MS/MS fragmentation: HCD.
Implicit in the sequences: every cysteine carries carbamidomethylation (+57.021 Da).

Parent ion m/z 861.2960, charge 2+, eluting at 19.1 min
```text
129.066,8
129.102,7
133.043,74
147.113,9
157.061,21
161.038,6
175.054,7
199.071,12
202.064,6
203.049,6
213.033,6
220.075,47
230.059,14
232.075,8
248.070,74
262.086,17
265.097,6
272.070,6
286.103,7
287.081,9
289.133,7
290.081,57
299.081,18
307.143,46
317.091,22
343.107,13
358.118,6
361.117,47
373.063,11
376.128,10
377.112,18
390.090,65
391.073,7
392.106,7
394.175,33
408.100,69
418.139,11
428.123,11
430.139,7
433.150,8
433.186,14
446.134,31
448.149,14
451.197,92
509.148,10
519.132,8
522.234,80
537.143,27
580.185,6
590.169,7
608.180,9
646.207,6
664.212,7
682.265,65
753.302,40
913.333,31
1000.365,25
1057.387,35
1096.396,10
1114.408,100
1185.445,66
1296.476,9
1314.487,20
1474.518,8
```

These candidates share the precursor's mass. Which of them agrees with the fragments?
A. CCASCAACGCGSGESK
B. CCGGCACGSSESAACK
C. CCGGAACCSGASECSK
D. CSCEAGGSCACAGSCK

D. Series b and y, matched ions: 2 for A, 2 for B, 2 for C and 18 for D.

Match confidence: 99%
Peak annotations: 129.066 is int(AG), 129.102 is y1-H2O+, 133.043 is a1+, 147.113 is y1+, 220.075 is a2+, 230.059 is b2-H2O+, 232.075 is int(CA), 248.070 is b2+, 262.086 is int(CE-CO), 272.070 is int(CE-H2O), 289.133 is y2-H2O+, 290.081 is int(CE), 307.143 is y2+, 343.107 is int(CEA-H2O), 361.117 is int(CEA), 376.128 is int(GSCA), 377.112 is int(SCE), 390.090 is b3-H2O+, 392.106 is int(CAC), 394.175 is y3+, 408.100 is b3+, 418.139 is int(CEAG), 433.186 is y4-H2O+, 448.149 is int(SCEA), 451.197 is y4+, 509.148 is a4+, 519.132 is b4-H2O+, 522.234 is y5+, 537.143 is b4+, 580.185 is a5+, 590.169 is b5-H2O+, 608.180 is b5+, 682.265 is y6+, 753.302 is y7+, 913.333 is y8+, 1000.365 is y9+, 1057.387 is y10+, 1096.396 is y11-H2O+, 1114.408 is y11+, 1185.445 is y12+, 1296.476 is y13-H2O+, 1314.487 is y13+, 1474.518 is y14+